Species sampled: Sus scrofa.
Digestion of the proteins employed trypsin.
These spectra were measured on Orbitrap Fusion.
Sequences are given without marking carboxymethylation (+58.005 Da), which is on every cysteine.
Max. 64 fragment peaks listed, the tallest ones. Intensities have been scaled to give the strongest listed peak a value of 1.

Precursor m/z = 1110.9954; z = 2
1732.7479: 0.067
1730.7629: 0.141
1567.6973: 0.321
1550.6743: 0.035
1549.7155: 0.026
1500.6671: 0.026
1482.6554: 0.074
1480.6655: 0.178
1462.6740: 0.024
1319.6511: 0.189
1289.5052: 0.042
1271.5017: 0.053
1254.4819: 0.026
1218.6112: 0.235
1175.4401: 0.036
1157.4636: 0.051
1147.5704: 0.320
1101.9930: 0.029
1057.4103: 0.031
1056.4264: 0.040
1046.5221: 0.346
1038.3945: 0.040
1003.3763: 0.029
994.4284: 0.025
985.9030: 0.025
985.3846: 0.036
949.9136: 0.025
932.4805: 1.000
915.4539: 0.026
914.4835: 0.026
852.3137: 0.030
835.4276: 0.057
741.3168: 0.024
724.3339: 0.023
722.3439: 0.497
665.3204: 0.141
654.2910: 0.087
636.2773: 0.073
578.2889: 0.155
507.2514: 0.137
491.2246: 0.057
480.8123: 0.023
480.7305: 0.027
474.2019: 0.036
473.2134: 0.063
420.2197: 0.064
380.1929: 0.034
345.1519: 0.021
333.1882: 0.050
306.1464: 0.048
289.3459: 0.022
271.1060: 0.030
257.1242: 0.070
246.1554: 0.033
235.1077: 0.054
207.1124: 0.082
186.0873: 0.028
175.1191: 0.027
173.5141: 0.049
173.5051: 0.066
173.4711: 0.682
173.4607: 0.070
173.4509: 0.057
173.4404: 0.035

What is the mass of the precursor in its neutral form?
Mass (neutral) 2219.976 Da, computed as (m/z − 1.00728) × 2.

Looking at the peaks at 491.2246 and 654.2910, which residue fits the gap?
The gap equals 163.0664 and corresponds to tyrosine (Y), which has a residue mass of 163.0633.

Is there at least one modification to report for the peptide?
No, there is none to report.

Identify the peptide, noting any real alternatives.
1. SFAGQYSCTATNPIGSASSSAR (99%)

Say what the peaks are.
- y_1, 175.1191
- internal-GQ, 186.0873
- a_2, 207.1124
- b_2, 235.1077
- y_2, 246.1554
- internal-AGQ, 257.1242
- b_3, 306.1464
- y_3, 333.1882
- b_4-H2O, 345.1519
- y_4, 420.2197
- b_5-H2O, 473.2134
- b_5-NH3, 474.2019
- b_5, 491.2246
- y_5, 507.2514
- y_6, 578.2889
- b_6-H2O, 636.2773
- b_6, 654.2910
- y_7, 665.3204
- y_8, 722.3439
- b_7, 741.3168
- y_9, 835.4276
- y_10-NH3, 915.4539
- y_10, 932.4805
- y_19-NH3(2+), 949.9136
- b_9, 1003.3763
- y_11, 1046.5221
- prec-H2O(2+), 1101.9930
- y_12, 1147.5704
- b_11-H2O, 1157.4636
- y_13, 1218.6112
- b_12-H2O, 1271.5017
- b_12, 1289.5052
- y_14, 1319.6511
- y_15, 1480.6655
- y_16-NH3, 1550.6743
- y_16, 1567.6973
- y_17, 1730.7629

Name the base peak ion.
mz=932.4805; ion=y_10; description=the last 10 residues (PIGSASSSAR), charge 1+

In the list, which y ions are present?
y1, y2, y3, y4, y5, y6, y7, y8, y9, y10, y11, y12, y13, y14, y15, y16 and y17.

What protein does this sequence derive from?
Titin (A0A480SN35), residues 3589 to 3610; the same sequence is also encoded elsewhere (other genes: 4).